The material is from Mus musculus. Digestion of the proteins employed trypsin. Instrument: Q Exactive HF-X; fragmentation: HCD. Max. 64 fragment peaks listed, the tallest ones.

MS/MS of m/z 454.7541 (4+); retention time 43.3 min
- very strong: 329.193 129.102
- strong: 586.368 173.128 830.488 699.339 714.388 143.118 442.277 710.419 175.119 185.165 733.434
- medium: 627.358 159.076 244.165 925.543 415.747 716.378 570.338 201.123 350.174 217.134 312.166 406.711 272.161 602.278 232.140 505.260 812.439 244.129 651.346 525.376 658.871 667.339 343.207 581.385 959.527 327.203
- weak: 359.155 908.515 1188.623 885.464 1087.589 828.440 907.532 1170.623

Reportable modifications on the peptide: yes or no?
The answer is no.

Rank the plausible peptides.
TGLIDKTQEPFSVRPK (firm)

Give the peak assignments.
y1-H2O (129.102); b2 (159.076); y2 (244.165); b3 (272.161); int. SVR (343.207); int. TQE (359.155); y7 2+ (415.747); y5 (586.368); y11 2+ (658.871); y12 2+ (716.378); y6 (733.434); y7 (830.488); y8 (959.527); y9 (1087.589); y10-H2O (1170.623)

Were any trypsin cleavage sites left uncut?
The enzyme failed to cut after K6, giving a count of 1.

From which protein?
mRNA-capping enzyme (Rngtt, O55236), residues 398 to 413.

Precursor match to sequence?
Theoretical m/z = 454.7545, thus error = -1.0 ppm.

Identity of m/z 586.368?
Ion: y5. m/z: 586.368. Corresponds to the last 5 residues (SVRPK), charge 1+.